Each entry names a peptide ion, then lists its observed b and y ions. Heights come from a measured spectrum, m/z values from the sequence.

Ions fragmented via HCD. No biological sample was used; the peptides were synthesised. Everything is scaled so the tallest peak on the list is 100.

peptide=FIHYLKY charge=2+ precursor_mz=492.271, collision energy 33
182.081 100 (y1)
261.160 21 (b2)
310.176 39 (y2)
362.195 49 (y5 2+)
398.219 63 (b3)
418.737 8 (y6 2+)
423.260 11 (y3)
561.282 30 (b4)
586.324 16 (y4)
674.366 12 (b5)
723.382 36 (y5)

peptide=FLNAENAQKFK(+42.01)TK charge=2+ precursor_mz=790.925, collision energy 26
147.113 15 (y1)
248.160 12 (y2)
261.160 12 (b2)
375.203 11 (b3)
418.266 15 (y3)
565.334 10 (y4)
603.828 10 (y10 2+)
660.849 100 (y11 2+)
693.429 12 (y5)
717.391 34 (y12 2+)
892.525 12 (y7)
1006.568 48 (y8)
1135.611 29 (y9)
1206.648 10 (y10)
1320.691 13 (y11)
1333.690 12 (b11)

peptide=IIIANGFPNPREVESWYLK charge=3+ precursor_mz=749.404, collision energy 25
147.113 3 (y1)
227.175 38 (b2)
260.197 3 (y2)
340.259 11 (b3)
411.297 4 (b4)
423.260 2 (y3)
525.340 1 (b5)
582.361 1 (b6)
653.843 2 (y10 2+)
696.372 2 (y5)
759.391 25 (y12 2+)
832.925 8 (y13 2+)
861.436 29 (y14 2+)
918.457 51 (y15 2+)
953.976 84 (y16 2+)
1010.518 100 (y17 2+)
1067.060 6 (y18 2+)

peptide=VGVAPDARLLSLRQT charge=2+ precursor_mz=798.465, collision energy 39
120.066 4 (y1)
157.097 34 (b2)
248.124 5 (y2)
256.166 69 (b3)
327.203 9 (b4)
404.225 4 (y3)
493.809 2 (y8 2+)
517.309 6 (y4)
529.327 100 (y9 2+)
539.282 1 (b6)
586.841 1 (y10 2+)
596.856 1 (b12 2+)
604.341 17 (y5)
635.367 6 (y11 2+)
670.886 6 (y12 2+)
674.907 26 (b13 2+)
717.425 16 (y6)
720.420 3 (y13 2+)
738.936 7 (b14 2+)
748.931 4 (y14 2+)
766.421 6 (b8)
830.509 18 (y7)
879.505 3 (b9)
992.589 4 (b10)
1057.648 2 (y9)
1079.621 4 (b11)
1192.705 5 (b12)
1269.727 2 (y11)

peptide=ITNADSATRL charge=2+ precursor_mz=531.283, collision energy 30
132.102 3 (y1)
215.139 45 (b2)
288.203 4 (y2)
329.182 6 (b3)
389.251 8 (y3)
400.219 8 (b4)
424.217 6 (y8 2+)
460.288 12 (y4)
465.736 4 (b9 2+)
474.741 8 (y9 2+)
547.320 42 (y5)
662.347 63 (y6)
733.384 43 (y7)
847.427 100 (y8)
930.464 7 (b9)
948.474 46 (y9)

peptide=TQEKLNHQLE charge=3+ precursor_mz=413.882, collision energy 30
148.060 100 (y1)
230.114 50 (b2)
261.145 29 (y2)
359.156 9 (b3)
389.203 5 (y3)
426.222 37 (b7 2+)
441.246 12 (y7 2+)
490.251 60 (b8 2+)
505.767 16 (y8 2+)
526.262 9 (y4)
546.793 7 (b9 2+)
569.796 7 (y9 2+)
640.305 6 (y5)
753.389 8 (y6)
851.437 24 (b7)
881.484 4 (y7)

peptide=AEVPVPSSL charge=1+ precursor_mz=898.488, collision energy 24
201.087 1 (b2)
300.155 6 (b3)
397.208 11 (b4)
403.219 100 (y4)
496.277 23 (b5)
593.329 2 (b6)
599.340 84 (y6)
680.361 3 (b7)
698.408 7 (y7)
767.393 4 (b8)

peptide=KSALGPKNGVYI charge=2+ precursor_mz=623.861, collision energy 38
132.102 26 (y1)
216.134 18 (b2)
287.171 11 (b3)
295.165 100 (y2)
400.255 24 (b4)
427.248 8 (b9 2+)
457.277 18 (b5)
476.782 8 (b10 2+)
682.425 13 (b7)
790.446 11 (y7)
796.468 18 (b8)
847.467 13 (y8)
853.489 16 (b9)
952.557 34 (b10)
960.551 5 (y9)
1031.588 5 (y10)
1115.621 5 (b11)
1118.620 5 (y11)

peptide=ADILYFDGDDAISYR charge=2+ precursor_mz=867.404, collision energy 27
175.119 4 (y1)
187.071 3 (b2)
300.155 68 (b3)
338.182 4 (y2)
413.239 29 (b4)
425.214 22 (y3)
506.223 2 (y9 2+)
538.298 5 (y4)
576.303 14 (b5)
579.757 2 (y10 2+)
609.336 11 (y5)
661.288 4 (y11 2+)
717.830 2 (y12 2+)
723.371 4 (b6)
724.362 11 (y6)
774.372 1 (y13 2+)
839.389 6 (y7)
896.411 33 (y8)
1011.438 52 (y9)
1158.506 100 (y10)
1196.511 1 (b11)
1321.570 77 (y11)
1434.654 14 (y12)

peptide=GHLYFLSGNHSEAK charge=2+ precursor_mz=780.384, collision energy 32
147.113 4 (y1)
195.088 100 (b2)
218.150 6 (y2)
308.172 68 (b3)
347.193 2 (y3)
434.225 7 (y4)
471.235 11 (b4)
571.283 8 (y5)
618.303 12 (b5)
671.812 4 (b12 2+)
685.326 3 (y6)
707.331 5 (b13 2+)
731.388 6 (b6)
742.348 8 (y7)
751.873 2 (y13 2+)
818.420 2 (b7)
829.380 23 (y8)
942.464 20 (y9)
989.484 2 (b9)
1089.532 30 (y10)
1252.596 41 (y11)
1365.680 25 (y12)